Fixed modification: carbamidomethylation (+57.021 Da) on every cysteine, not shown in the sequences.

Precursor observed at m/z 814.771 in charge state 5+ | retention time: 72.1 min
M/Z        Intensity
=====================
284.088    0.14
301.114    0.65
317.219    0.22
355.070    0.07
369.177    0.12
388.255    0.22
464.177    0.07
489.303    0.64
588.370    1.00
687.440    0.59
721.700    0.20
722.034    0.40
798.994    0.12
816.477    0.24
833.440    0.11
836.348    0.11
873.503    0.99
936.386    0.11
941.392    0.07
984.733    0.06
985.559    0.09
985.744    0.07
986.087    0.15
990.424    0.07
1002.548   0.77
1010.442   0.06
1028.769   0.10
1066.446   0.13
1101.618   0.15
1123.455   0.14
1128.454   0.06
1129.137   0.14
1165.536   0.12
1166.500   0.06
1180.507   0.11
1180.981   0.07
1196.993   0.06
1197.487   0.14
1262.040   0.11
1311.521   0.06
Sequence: NGEYLCTLDYQRMYGTRCHGCGEFVEGEVVTALGK
Estimated probability: 90%
Formula: C173H265N49O57S4
Intensity explained: 68%
Cleavages seen: 13 of 34
Source protein: Actin-binding LIM protein 1 (ABLIM1, O14639)
Position in protein: 141-175
Protein's organism: Homo sapiens
Neutral mass: 4068.819 Da
Assignments:
y6 588.370
y9 873.503
y10 1002.548
b3 301.114
y5 489.303
y7 687.440
y8 816.477
y4 388.255
y3 317.219
y11 1101.618
b3-NH3 284.088
b9 1066.446
b24(3+) 990.424
b23(3+) 941.392
b4 464.177

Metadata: The material is from Homo sapiens. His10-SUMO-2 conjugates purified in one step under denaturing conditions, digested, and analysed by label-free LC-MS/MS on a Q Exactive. Sample details: strain: U2OS; extract: His10-SUMO-2 conjugate purification (denaturing). The digestion used trypsin. The peptide ions were fragmented by HCD.